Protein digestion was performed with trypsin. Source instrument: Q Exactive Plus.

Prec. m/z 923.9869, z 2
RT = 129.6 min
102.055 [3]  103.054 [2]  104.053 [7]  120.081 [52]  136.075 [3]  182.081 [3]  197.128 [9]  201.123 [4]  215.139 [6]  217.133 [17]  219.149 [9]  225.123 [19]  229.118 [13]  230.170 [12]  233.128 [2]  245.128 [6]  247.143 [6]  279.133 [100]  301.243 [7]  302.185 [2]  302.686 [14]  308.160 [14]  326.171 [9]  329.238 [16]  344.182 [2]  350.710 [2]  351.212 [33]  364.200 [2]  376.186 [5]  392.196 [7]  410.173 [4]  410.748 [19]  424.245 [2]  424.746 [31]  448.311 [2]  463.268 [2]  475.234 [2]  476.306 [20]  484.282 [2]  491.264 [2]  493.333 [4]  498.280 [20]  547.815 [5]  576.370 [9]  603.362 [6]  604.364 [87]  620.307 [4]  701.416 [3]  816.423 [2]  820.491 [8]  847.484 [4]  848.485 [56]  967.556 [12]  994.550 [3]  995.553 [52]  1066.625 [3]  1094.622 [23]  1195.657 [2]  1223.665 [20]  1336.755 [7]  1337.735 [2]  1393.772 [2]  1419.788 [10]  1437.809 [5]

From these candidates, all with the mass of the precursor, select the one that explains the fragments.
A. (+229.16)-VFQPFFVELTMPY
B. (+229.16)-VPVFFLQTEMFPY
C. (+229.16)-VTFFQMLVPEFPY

A - (+229.16)-VFQPFFVELTMPY. Matches (b and y ions) = 12 for A, 3 for B and 4 for C.

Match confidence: 0.99
Fragment matches:
279.133 → y2
604.364 → b3
848.485 → b5
995.553 → b6
120.081 → imm F
1094.622 → b7
1223.665 → b8
476.306 → b2
217.133 → int PF-CO
329.238 → b1
229.118 → int VE
230.170 → tag ion
967.556 → a6
1419.788 → b10-H2O
197.128 → int LT-H2O
219.149 → int FV-CO
326.171 → int ELT-H2O
576.370 → a3
820.491 → a5
392.196 → int PFF
301.243 → a1
104.053 → imm M
1336.755 → b9
215.139 → int LT
245.128 → int PF
247.143 → int FV
376.186 → int FVE
201.123 → int VE-CO
620.307 → int PFFVE
410.173 → y3
182.081 → y1
701.416 → b4
136.075 → imm Y
1066.625 → a7
102.055 → imm E
448.311 → a2
344.182 → int ELT
491.264 → int PFFV